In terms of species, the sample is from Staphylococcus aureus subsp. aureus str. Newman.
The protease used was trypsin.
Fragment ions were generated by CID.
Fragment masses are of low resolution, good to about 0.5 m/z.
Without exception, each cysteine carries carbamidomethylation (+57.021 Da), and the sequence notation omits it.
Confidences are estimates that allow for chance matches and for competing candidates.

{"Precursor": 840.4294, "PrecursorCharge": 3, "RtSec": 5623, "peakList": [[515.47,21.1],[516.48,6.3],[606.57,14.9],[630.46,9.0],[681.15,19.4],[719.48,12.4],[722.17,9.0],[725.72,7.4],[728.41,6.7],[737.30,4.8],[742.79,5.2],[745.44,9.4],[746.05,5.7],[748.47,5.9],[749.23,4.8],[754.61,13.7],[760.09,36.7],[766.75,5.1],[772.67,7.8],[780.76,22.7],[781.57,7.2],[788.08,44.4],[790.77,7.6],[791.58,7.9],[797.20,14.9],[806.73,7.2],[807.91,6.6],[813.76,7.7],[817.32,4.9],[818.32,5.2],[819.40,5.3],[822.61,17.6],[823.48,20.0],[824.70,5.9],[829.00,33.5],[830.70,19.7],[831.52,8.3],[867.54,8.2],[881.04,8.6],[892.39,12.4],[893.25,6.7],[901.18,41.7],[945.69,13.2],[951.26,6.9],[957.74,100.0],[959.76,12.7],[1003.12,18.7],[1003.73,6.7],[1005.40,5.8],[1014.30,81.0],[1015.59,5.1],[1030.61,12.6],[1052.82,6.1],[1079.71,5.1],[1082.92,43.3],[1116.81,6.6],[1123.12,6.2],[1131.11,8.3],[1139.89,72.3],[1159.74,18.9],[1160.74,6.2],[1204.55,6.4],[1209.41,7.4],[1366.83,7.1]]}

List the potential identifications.
LQNHLIQLREDEAEAEDNLLR, probability 99%

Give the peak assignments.
515.47 is y4; 516.48 is y4 M+1; 606.57 is b5; 630.46 is y5; 681.15 is b11(2+); 719.48 is b6; 745.44 is b12(2+); 780.76 is y13(2+); 830.70 is y7 or b7-NH3; 881.04 is b15(2+); 901.18 is y15(2+); 945.69 is b16(2+); 957.74 is y16(2+); 959.76 is y8; 1003.12 is b17(2+); 1014.30 is y17(2+); 1030.61 is y9; 1082.92 is y18(2+); 1139.89 is y19(2+); 1159.74 is y10; 1160.74 is y10 M+1

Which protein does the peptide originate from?
Septation ring formation regulator EzrA (ezrA, A6QHQ1), residues 402 to 422.

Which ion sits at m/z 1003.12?
m/z 1003.12 = b17(2+); the first 17 residues (LQNHLIQLREDEAEAED), charge 2+.

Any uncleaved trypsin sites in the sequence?
1 left uncut: after R9.